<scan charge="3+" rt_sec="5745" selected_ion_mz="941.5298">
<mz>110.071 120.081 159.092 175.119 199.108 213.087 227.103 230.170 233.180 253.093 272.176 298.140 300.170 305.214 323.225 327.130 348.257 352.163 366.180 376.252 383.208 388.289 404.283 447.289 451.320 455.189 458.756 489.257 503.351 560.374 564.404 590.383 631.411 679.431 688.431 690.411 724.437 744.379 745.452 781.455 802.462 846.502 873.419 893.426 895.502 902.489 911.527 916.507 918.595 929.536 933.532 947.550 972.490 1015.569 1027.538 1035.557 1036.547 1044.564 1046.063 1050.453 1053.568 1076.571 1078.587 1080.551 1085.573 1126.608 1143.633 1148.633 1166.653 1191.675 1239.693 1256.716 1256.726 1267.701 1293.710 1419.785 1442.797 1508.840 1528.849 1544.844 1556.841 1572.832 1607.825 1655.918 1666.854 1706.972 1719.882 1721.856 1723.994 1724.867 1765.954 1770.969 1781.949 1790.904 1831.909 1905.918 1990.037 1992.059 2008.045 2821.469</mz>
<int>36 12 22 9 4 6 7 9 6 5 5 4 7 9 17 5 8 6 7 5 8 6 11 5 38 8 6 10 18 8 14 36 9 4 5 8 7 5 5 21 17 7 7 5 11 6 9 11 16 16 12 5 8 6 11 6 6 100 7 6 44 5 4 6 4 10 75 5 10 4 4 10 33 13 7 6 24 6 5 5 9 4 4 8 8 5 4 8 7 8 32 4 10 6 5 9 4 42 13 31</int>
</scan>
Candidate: [+304.2071]-VVSPDNQVIWLTIGTNGC[+57.0215]LK[+304.2071] (confidence 0.99)
PTMs: a TMTpro tag on the N-terminus, carbamidomethylation on C18 and a TMTpro tag on K20; Share of listed intensity explained: 47%; Cleavages seen: 17 of 19; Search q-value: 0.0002; Protein match: Teneurin transmembrane protein 3 (Tenm3, A0ABK0M886); Protein positions: 1598-1617; Protein's organism: Rattus norvegicus; Stretches of unproven order: P4-D5, G14-T15
Assignments: b7 = 1044.564, b8 = 1143.633, y7 = 1053.568, y1 = 451.320, b3 = 590.383, b10 = 1442.797, imm(W) = 159.092, y4 = 781.455, b2 = 503.351, b5 = 802.462, y2 = 564.404, y9 = 1267.701, b7-17 = 1027.538, y5 = 895.502, b1 = 404.283, b6 = 916.507, b8-17 = 1126.608, y8 = 1166.653, b9 = 1256.716, tag ion = 305.214, internal PDNQ = 455.189, internal IW = 300.170, y3 = 724.437, y7-17 = 1036.547, internal PD = 213.087, y7-18 = 1035.557, internal PDN = 327.130, internal IW-28 = 272.176, y8-18 = 1148.633, b9-17 = 1239.693

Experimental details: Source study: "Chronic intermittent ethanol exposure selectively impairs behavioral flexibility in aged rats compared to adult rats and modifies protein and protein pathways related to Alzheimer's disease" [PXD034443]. The specimen is from Rattus norvegicus. Sample details: material: hippocampus; time: aged (70 weeks old at start); tmt mix: ethanol gavage and water gavage rats; fraction: 16. For digestion, trypsin was used. Acquisition instrument: Q Exactive HF.